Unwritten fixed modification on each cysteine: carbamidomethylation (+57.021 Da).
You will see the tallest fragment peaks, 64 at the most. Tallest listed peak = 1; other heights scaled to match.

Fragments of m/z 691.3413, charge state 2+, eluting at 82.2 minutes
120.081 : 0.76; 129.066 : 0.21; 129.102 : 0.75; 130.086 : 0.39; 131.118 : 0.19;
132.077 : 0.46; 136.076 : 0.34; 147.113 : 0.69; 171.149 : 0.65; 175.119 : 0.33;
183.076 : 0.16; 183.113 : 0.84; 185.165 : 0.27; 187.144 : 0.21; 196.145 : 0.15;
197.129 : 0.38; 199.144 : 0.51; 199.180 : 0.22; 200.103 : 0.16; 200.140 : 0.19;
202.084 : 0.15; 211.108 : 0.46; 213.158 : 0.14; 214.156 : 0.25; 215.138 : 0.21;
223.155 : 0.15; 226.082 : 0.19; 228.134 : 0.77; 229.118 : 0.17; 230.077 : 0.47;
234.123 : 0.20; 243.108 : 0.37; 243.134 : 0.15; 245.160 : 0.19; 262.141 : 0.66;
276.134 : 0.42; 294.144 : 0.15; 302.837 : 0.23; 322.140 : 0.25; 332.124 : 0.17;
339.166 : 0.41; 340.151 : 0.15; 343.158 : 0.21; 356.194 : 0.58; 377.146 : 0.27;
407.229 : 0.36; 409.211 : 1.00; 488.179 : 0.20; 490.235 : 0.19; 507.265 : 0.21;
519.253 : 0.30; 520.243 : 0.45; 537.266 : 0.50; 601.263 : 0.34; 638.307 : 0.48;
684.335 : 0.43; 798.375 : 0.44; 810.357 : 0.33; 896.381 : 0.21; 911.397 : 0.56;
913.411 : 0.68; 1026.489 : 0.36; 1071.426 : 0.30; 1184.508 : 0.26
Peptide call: LNQLDNFQFDK
Certainty: high
Elemental formula: C62H92N16O20; Bond coverage: 9 of 10; Observed mass: 1380.668 Da; Order not shown by the fragments: L1-N2
Ions assigned: 147.113 [y1], 262.141 [y2], 409.211 [y3], 537.266 [y4], 684.335 [y5], 798.375 [y6], 913.411 [y7], 1026.489 [y8], 228.134 [b2], 356.194 [b3], 129.102 [y1-H2O], 130.086 [y1-NH3], 519.253 [y4-H2O], 520.243 [y4-NH3], 896.381 [y7-NH3], 211.108 [b2-NH3], 339.166 [b3-NH3], 200.140 [a2], 202.084 [int. DN-CO], 229.118 [int. LD], 230.077 [int. DN], 243.108 [int. NQ], 276.134 [int. FQ], 377.146 [int. DNF], 120.081 [imm F]

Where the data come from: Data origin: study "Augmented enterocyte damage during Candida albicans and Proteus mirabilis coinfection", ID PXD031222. Organisms in this study: Candida albicans and Proteus mirabilis HI4320. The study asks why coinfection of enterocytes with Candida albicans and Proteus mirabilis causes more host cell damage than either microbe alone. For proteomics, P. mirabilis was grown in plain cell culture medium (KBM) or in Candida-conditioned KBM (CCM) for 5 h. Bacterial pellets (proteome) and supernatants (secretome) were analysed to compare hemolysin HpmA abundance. Recorded for this sample: strain: HI4320; medium: KBM cell culture medium; treatment: none (unconditioned medium); time: 5 h. The enzyme used for digestion was trypsin. Tandem mass spectra were obtained on Q Exactive HF.